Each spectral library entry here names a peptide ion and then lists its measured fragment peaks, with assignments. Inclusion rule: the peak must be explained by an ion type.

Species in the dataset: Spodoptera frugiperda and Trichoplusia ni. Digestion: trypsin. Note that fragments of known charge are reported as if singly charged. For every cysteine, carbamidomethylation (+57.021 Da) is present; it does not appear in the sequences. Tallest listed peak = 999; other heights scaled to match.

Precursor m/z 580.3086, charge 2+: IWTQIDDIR
159.092 103 immonium W
175.119 61 y1
242.151 33 QI internal
272.176 255 a2
288.204 420 y2
300.170 158 b2
518.260 52 y4
631.337 188 y5
759.395 158 y6
860.451 999 y7
1046.535 261 y8
Match confidence: secure, 99%

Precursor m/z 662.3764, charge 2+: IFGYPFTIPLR
120.081 57 immonium F
136.076 53 immonium Y
175.119 80 y1
183.150 33 IP-CO internal
211.144 48 IP internal
217.134 21 PF-CO internal
233.165 188 a2
245.129 14 PF internal
261.160 152 b2
318.182 235 b3
324.228 22 IPL internal
346.177 25 PFT internal
368.230 34 y3-NH3
385.256 64 y3
413.255 16 y7-H2O++
459.261 14 PFTI internal
498.339 21 y4
599.390 63 y5
746.456 66 y6
826.488 23 y7-NH3
843.510 999 y7
1063.595 379 y9
1210.665 94 y10
Match confidence: secure, 99%

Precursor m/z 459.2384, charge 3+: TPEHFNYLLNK
120.081 405 immonium F
129.102 668 y1-H2O
130.086 290 y1-NH3
136.076 999 immonium Y
147.113 474 y1
244.131 144 y2-NH3
261.156 809 y2
364.161 157 PEH internal
374.241 454 y3
425.554 111 y10+++
487.324 318 y4
625.271 241 PEHFN internal
637.832 270 y10++
911.500 276 y7
1048.558 471 y8
Match confidence: secure, 99%